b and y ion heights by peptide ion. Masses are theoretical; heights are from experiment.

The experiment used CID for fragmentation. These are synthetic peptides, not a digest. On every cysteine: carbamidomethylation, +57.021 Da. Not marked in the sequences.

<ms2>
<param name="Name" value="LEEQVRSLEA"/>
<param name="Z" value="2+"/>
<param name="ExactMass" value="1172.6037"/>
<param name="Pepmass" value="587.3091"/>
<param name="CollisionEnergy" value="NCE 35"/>
<peak_mz>219.098 243.134 288.161 332.182 372.177 378.206 401.725 419.214 421.722 466.246 478.264 500.235 530.767 542.785 575.315 599.304 674.383 755.405 802.442 842.437 931.484 955.521 1060.527 1084.563</peak_mz>
<height>6 14 1 1 4 1 1 4 1 4 10 6 2 100 23 7 8 11 8 6 22 36 1 1</height>
<ann>"y2" "b2" "y5²⁺" "y3" "b3" "b6²⁺" "y7²⁺" "y4" "b7²⁺" "y8²⁺" "b8²⁺" "b4" "y9²⁺" "b9²⁺" "y5" "b5" "y6" "b6" "y7" "b7" "y8" "b8" "y9" "b9"</ann>
</ms2>

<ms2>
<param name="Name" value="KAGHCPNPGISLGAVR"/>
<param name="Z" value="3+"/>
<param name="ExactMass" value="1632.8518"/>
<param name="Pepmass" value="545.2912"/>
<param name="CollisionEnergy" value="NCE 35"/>
<peak_mz>173.116 175.119 200.139 257.161 258.169 274.187 277.629 301.685 326.155 345.224 358.227 383.177 386.737 394.220 402.246 431.703 435.264 460.214 492.285 515.330 516.756 554.250 560.272 602.362 616.814 620.827 645.325 651.303 680.843 689.356 715.446 717.867 730.377 753.386 765.346 772.468 862.399 869.520 919.420 983.563 1032.504 1080.616 1119.536 1240.647</peak_mz>
<height>1 2 1 1 2 2 1 2 1 10 1 22 1 5 77 6 47 45 1 26 99 5 32 100 57 17 9 1 5 1 20 5 4 15 25 9 1 22 2 1 2 1 1 1</height>
<ann>"y3²⁺" "y1" "b2" "b3" "y5²⁺" "y2" "b5²⁺" "y6²⁺" "b6²⁺" "y3" "y7²⁺" "b7²⁺" "y8²⁺" "b4" "y4" "b8²⁺" "y9²⁺" "b9²⁺" "y10²⁺" "y5" "b10²⁺" "b5" "b11²⁺" "y6" "b12²⁺" "y12²⁺" "b13²⁺" "b6" "b14²⁺" "y13²⁺" "y7" "y14²⁺" "b15²⁺" "y15²⁺" "b7" "y8" "b8" "y9" "b9" "y10" "b10" "y11" "b11" "y12"</ann>
</ms2>

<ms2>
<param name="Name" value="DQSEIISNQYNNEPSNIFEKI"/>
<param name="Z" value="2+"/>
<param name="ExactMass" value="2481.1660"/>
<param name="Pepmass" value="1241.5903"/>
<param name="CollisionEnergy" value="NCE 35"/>
<peak_mz>389.239 460.167 536.308 573.251 595.806 649.392 686.336 734.359 763.435 773.368 798.389 850.467 855.410 887.411 898.926 947.520 955.468 1012.010 1015.469 1076.531 1076.562 1120.047 1176.043 1178.532 1184.077 1190.605 1292.575 1304.648 1406.618 1467.711 1535.661 1595.770 1632.714 1709.813 1719.746 1796.845 1833.789 1909.929 1946.873</peak_mz>
<height>2 3 17 8 1 6 9 1 5 3 1 6 1 4 1 100 2 3 7 20 20 5 3 13 5 15 6 28 7 20 39 11 1 15 1 41 3 13 16</height>
<ann>"y3" "b4" "y4" "b5" "y10²⁺" "y5" "b6" "y12²⁺" "y6" "b7" "y13²⁺" "y7" "y14²⁺" "b8" "y15²⁺" "y8" "y16²⁺" "y17²⁺" "b9" "y18²⁺" "y9" "y19²⁺" "b20²⁺" "b10" "y20²⁺" "y10" "b11" "y11" "b12" "y12" "b13" "y13" "b14" "y14" "b15" "y15" "b16" "y16" "b17"</ann>
</ms2>

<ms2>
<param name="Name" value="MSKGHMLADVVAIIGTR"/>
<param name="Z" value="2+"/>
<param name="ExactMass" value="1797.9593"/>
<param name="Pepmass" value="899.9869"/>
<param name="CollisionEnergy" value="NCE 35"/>
<peak_mz>276.167 333.188 347.175 404.196 414.769 446.272 472.282 535.760 541.255 559.356 564.343 585.294 630.393 672.296 698.392 726.903 729.462 762.407 785.380 828.530 834.467 856.417 943.557 971.444 1014.594 1070.512 1127.678 1169.581 1240.618 1258.719 1353.702 1395.778 1452.799 1466.786 1523.807 1580.894 1624.855</peak_mz>
<height>3 12 7 15 5 32 3 7 35 22 5 9 50 27 29 10 35 10 51 85 9 53 43 54 100 17 88 17 9 57 18 12 7 15 2 1 1</height>
<ann>"y2" "y3" "b3" "b4" "y8²⁺" "y4" "y9²⁺" "b10²⁺" "b5" "y5" "y11²⁺" "b11²⁺" "y6" "b6" "y13²⁺" "y14²⁺" "y7" "b15²⁺" "b7" "y8" "y16²⁺" "b8" "y9" "b9" "y10" "b10" "y11" "b11" "b12" "y12" "b13" "y13" "y14" "b14" "b15" "y15" "b16"</ann>
</ms2>

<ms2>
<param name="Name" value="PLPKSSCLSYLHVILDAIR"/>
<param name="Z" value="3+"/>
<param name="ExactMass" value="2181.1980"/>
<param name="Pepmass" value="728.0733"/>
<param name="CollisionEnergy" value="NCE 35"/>
<peak_mz>211.144 262.166 288.203 294.179 308.197 359.240 436.292 442.239 468.785 474.267 523.324 525.327 567.287 587.351 606.859 610.356 623.829 650.375 692.358 700.435 706.917 741.892 770.387 786.932 798.434 799.504 830.448 854.976 873.964 883.471 912.490 936.562 938.011 948.008 970.503 986.538 1004.550 1043.080 1049.647 1133.566 1212.710 1246.650 1299.742 1383.709 1412.826 1482.777 1572.857 1659.889 1746.921</peak_mz>
<height>1 1 1 1 1 11 1 1 9 5 1 2 1 22 2 1 3 3 16 34 3 11 1 3 6 26 7 5 38 1 16 13 11 3 3 100 3 1 3 2 1 5 1 1 1 1 1 1 1</height>
<ann>"b2" "b5²⁺" "y2" "y5²⁺" "b3" "y3" "b4" "b8²⁺" "y8²⁺" "y4" "b5" "y9²⁺" "b10²⁺" "y5" "y10²⁺" "b6" "b11²⁺" "y11²⁺" "b12²⁺" "y6" "y12²⁺" "b13²⁺" "b7" "y13²⁺" "b14²⁺" "y7" "y14²⁺" "b15²⁺" "y15²⁺" "b8" "b16²⁺" "y8" "y16²⁺" "b17²⁺" "b9" "y17²⁺" "b18²⁺" "y18²⁺" "y9" "b10" "y10" "b11" "y11" "b12" "y12" "b13" "y13" "y14" "y15"</ann>
</ms2>

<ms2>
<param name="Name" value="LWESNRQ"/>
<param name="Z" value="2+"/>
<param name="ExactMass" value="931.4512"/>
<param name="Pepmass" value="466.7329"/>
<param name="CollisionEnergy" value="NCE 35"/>
<peak_mz>147.076 300.171 303.178 317.151 393.698 410.191 417.220 429.213 504.252 516.245 630.288 633.295 786.389 819.374</peak_mz>
<height>1 47 1 1 1 12 4 9 25 1 1 100 6 4</height>
<ann>"y1" "b2" "y2" "y5²⁺" "b6²⁺" "y6²⁺" "y3" "b3" "y4" "b4" "b5" "y5" "b6" "y6"</ann>
</ms2>

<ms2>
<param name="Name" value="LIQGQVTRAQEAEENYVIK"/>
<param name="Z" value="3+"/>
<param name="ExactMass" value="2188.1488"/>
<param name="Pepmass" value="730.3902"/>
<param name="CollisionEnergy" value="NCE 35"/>
<peak_mz>227.175 260.197 318.689 355.234 359.265 383.211 412.255 448.769 483.251 484.288 522.329 540.314 547.772 548.317 611.801 612.838 636.372 639.382 647.320 648.357 712.878 725.370 740.430 765.414 775.894 777.400 825.428 834.421 889.458 894.457 896.531 915.953 917.968 965.487 965.494 967.568 981.998 1022.029 1094.536 1095.627 1222.595 1224.670 1293.632 1295.707 1424.749</peak_mz>
<height>6 4 1 13 4 1 2 7 12 5 7 16 7 25 3 31 14 18 7 29 39 1 2 21 24 13 26 8 11 22 10 9 81 62 62 16 100 16 22 18 4 1 3 3 1</height>
<ann>"b2" "y2" "y5²⁺" "b3" "y3" "y6²⁺" "b4" "b8²⁺" "y8²⁺" "b9²⁺" "y4" "b5" "y9²⁺" "b10²⁺" "y10²⁺" "b11²⁺" "y5" "b6" "y11²⁺" "b12²⁺" "b13²⁺" "y12²⁺" "b7" "y6" "y13²⁺" "b14²⁺" "y14²⁺" "b15²⁺" "y15²⁺" "y7" "b8" "b16²⁺" "y16²⁺" "b17²⁺" "y8" "b9" "y17²⁺" "b18²⁺" "y9" "b10" "y10" "b11" "y11" "b12" "b13"</ann>
</ms2>

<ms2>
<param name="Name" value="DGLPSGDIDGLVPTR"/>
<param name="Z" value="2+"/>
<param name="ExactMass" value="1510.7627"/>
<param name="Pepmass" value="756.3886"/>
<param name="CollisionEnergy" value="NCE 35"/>
<peak_mz>276.167 286.140 373.219 379.214 383.193 470.225 472.288 493.269 521.780 527.246 565.296 585.372 613.822 642.273 642.393 670.364 698.875 755.357 757.420 870.384 870.504 927.405 985.531 1040.490 1042.553 1129.585 1139.558 1226.638 1236.611 1337.658 1339.722 1396.743</peak_mz>
<height>1 1 24 1 1 1 10 1 1 1 1 3 100 7 7 4 3 1 1 4 4 1 1 7 3 2 20 12 1 1 1 1</height>
<ann>"y2" "b3" "y3" "y7²⁺" "b4" "b5" "y4" "y9²⁺" "y10²⁺" "b6" "y11²⁺" "y5" "y12²⁺" "b7" "y6" "y13²⁺" "y14²⁺" "b8" "y7" "b9" "y8" "b10" "y9" "b11" "y10" "y11" "b12" "y12" "b13" "b14" "y13" "y14"</ann>
</ms2>

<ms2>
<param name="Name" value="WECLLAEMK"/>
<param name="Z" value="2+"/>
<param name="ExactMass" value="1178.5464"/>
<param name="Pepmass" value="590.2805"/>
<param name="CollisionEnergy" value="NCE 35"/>
<peak_mz>278.153 296.162 316.129 407.196 476.160 478.233 497.241 702.328 704.401 773.365 864.432 902.408 993.474 1033.448</peak_mz>
<height>17 7 26 13 25 29 8 10 20 17 100 15 10 13</height>
<ann>"y2" "y5²⁺" "b2" "y3" "b3" "y4" "y8²⁺" "b5" "y6" "b6" "y7" "b7" "y8" "b8"</ann>
</ms2>